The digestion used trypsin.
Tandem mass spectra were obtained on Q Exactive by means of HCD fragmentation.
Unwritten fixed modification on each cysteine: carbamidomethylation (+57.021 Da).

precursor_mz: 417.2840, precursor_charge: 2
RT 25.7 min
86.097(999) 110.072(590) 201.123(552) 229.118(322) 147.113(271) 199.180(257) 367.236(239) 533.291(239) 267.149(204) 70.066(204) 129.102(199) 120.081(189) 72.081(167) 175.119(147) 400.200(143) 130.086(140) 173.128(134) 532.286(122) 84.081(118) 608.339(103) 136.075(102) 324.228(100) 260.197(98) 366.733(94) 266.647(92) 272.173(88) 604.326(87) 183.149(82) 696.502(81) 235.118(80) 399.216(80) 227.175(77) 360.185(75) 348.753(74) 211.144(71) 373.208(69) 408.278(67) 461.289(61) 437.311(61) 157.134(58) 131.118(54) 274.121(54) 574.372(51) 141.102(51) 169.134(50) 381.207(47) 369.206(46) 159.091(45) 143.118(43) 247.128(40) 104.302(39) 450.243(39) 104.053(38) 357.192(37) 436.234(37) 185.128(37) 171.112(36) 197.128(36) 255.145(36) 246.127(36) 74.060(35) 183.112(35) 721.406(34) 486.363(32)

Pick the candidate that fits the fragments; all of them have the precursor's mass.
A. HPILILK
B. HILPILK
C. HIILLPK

A
The b and y ion matches total 8 for A, 6 for B and 3 for C.

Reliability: very strong, 99%
Explained peaks: 147.113 -> y1, 260.197 -> y2, 486.363 -> y4, 696.502 -> y6, 348.753 -> y6²⁺, 235.118 -> b2, 461.289 -> b4, 574.372 -> b5, 129.102 -> y1-H2O, 130.086 -> y1-NH3, 408.278 -> prec-H2O²⁺, 324.228 -> internal-PIL, 437.311 -> internal-PILI, 70.066 -> imm. P, 84.081 -> imm. K-NH3, 86.097 -> imm. L/I, 110.072 -> imm. H